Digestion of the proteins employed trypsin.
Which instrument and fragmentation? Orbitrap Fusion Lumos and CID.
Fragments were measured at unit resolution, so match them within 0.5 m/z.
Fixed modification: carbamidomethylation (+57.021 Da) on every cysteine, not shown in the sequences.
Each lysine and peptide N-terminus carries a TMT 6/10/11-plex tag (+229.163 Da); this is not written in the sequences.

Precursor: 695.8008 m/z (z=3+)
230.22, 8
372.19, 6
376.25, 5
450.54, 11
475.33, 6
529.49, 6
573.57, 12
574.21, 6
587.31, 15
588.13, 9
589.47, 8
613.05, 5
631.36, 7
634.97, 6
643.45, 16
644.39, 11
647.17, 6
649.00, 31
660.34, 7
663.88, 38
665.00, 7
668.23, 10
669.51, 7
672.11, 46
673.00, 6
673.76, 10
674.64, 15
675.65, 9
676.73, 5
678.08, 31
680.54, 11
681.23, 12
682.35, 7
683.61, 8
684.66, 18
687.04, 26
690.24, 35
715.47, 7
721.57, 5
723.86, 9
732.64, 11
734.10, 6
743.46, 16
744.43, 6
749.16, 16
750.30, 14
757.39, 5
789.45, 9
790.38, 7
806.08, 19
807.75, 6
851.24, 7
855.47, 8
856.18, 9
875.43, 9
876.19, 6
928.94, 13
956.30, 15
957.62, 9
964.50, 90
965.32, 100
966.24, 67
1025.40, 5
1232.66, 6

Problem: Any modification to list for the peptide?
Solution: No.

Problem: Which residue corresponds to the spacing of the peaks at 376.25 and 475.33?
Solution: The spacing comes out at 99.08. That corresponds to valine (V), residue mass 99.07.

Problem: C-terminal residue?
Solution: Lysine, symbol K.

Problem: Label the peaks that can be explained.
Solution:
672.11 → y8^2+
690.24 → y4
649.00 → b6^2+
806.08 → b9^2+
743.46 → b3
749.16 → b8^2+
587.31 → b1
789.45 → y5
589.47 → y3
855.47 → b10^2+
715.47 → a3
744.43 → b3 isotope
372.19 → b3^2+
475.33 → y2
721.57 → y9^2+
376.25 → y1

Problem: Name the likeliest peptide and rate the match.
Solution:
* KGVPVKVTNVK, 0.99

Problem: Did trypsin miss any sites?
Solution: Yes, 2: after K1 and K6.

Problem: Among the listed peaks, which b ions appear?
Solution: b1, b3, b6, b8, b9 and b10.

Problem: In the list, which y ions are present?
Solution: y1, y2, y3, y4, y5, y8 and y9.